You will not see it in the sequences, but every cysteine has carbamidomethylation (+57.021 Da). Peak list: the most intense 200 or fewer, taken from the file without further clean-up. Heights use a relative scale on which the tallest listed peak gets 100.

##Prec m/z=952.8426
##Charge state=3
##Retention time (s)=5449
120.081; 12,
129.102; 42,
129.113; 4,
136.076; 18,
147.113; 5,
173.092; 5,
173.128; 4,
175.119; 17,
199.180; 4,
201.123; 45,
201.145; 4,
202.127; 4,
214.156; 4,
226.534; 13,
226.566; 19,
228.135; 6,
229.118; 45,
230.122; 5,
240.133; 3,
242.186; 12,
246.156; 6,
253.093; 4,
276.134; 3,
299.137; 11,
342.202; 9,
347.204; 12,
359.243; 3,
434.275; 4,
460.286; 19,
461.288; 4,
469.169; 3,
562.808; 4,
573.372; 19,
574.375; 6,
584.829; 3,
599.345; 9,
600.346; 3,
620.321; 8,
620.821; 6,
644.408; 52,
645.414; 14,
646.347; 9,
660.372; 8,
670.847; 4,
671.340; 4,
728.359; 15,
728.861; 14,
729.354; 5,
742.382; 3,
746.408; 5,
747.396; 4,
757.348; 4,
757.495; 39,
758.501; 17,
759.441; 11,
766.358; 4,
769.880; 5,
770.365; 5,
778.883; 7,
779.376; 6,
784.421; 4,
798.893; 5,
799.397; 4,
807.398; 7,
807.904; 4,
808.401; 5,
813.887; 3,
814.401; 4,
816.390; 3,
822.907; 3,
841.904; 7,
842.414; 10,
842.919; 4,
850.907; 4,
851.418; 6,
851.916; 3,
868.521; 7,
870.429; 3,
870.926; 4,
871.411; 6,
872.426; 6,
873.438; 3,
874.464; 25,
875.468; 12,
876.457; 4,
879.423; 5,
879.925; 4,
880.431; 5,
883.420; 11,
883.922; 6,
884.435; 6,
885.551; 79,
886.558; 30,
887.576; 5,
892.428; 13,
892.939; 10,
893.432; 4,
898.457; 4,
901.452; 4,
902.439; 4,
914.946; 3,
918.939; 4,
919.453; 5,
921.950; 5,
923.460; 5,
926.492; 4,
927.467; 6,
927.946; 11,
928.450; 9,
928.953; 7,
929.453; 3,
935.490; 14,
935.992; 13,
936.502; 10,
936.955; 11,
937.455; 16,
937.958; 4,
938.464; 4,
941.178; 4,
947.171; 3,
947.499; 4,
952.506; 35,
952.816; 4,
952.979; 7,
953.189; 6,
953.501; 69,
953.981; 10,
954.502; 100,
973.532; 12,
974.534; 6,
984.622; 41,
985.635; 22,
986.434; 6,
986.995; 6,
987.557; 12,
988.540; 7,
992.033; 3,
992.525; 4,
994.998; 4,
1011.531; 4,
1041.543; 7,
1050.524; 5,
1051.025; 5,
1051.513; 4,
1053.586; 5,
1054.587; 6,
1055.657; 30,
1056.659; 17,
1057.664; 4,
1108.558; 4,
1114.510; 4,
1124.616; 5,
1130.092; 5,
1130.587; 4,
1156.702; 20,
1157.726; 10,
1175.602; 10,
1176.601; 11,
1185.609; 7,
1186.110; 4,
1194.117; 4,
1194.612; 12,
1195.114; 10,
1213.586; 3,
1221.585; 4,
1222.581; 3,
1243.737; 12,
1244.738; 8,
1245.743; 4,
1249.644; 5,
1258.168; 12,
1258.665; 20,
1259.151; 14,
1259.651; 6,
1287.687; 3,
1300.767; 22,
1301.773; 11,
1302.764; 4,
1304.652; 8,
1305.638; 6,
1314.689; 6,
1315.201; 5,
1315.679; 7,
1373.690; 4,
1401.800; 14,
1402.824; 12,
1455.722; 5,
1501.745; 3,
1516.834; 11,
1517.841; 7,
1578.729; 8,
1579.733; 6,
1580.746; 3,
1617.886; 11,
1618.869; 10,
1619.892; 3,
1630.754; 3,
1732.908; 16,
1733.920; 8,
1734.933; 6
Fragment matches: 175.119 = y1 | 246.156 = y2 | 347.204 = y3 | 460.286 = y4 | 573.372 = y5 | 644.408 = y6 | 757.495 = y7 | 885.551 = y8 | 984.622 = y9 | 1055.657 = y10 | 1156.702 = y11 | 1243.737 = y12 | 1300.767 = y13 | 1401.800 = y14 | 1516.834 = y15 | 1617.886 = y16 | 1732.908 = y17 | 935.490 = y18++ | 992.033 = y19++ | 1194.117 = y22++ | 1258.168 = y23++ | 1314.689 = y24++ | 229.118 = b2 | 342.202 = b3 | 599.345 = b5 | 746.408 = b6 | 874.464 = b7 | 987.557 = b8 | 1124.616 = b9 | 562.808 = b9++ | 620.321 = b10++ | 670.847 = b11++ | 1455.722 = b12 | 728.359 = b12++ | 778.883 = b13++ | 807.398 = b14++ | 850.907 = b15++ | 936.955 = b17++ | 1050.524 = b19++ | 868.521 = y8-NH3 | 434.275 = y8-H2O++ | 926.492 = y18-H2O++ | 1185.609 = y22-NH3++ | 1249.644 = y23-NH3++ | 769.880 = b13-H2O++ | 770.365 = b13-NH3++ | 798.893 = b14-NH3++ | 841.904 = b15-H2O++ | 892.428 = b16-H2O++ | 927.946 = b17-H2O++ | 201.123 = a2 | 947.171 = precursor-NH3+++ | 173.092 = internal TA | 228.135 = internal VQ | 242.186 = internal IK | 253.093 = internal HD | 276.134 = internal FQ | 469.169 = internal HDTD | 120.081 = Imm-F | 129.113 = Imm-R | 202.127 = a2 iso1 | 230.122 = b2 iso1 | 461.288 = y4 iso1 | 574.375 = y5 iso1 | 600.346 = b5 iso1 | 620.821 = b10++ iso1 | 645.414 = y6 iso1 | 728.861 = b12++ iso1 | 758.501 = y7 iso1 | 799.397 = b14-NH3++ iso1 | 807.904 = b14++ iso1 | 808.401 = b14++ iso2 | 875.468 = b7 iso1 | 886.558 = y8 iso1 | 928.450 = b17-H2O++ iso1 | 928.953 = b17-H2O++ iso2 | 929.453 = b17-H2O++ iso3 | 935.992 = y18++ iso1 | 936.502 = y18++ iso2 | 937.455 = b17++ iso1 | 937.958 = b17++ iso2 | 938.464 = b17++ iso3 | 947.499 = precursor-NH3+++ iso1 | 1051.025 = b19++ iso1 | 1056.659 = y10 iso1 | 1057.664 = y10 iso2 | 1186.110 = y22-NH3++ iso1 | 1244.738 = y12 iso1 | 1245.743 = y12 iso2 | 1258.665 = y23++ iso1 | 1301.773 = y13 iso1 | 1315.201 = y24++ iso1 | 1517.841 = y15 iso1 | 1733.920 = y17 iso1 | 1734.933 = y17 iso2
What it could be:
1) DIIKEFQIHDTDTGSTAVQIALLTAR, high, 99%
Theoretical neutral mass: 2855.5029 Da
Precursor mass error: +1.1 ppm
Intensity explained: 56%
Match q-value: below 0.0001
Protein: Small ribosomal subunit protein uS15 (rpsO, H9UEM3)
Species: Fervidobacterium pennivorans
Observed mass: 2855.506 Da

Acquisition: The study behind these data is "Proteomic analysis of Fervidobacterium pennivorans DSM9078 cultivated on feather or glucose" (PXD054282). Taxon: Fervidobacterium pennivorans DSM 9078. Conditions of this sample: strain: DSM 9078; genome: CP003260. Digestion of the proteins employed trypsin. Acquired on Orbitrap Exploris 480.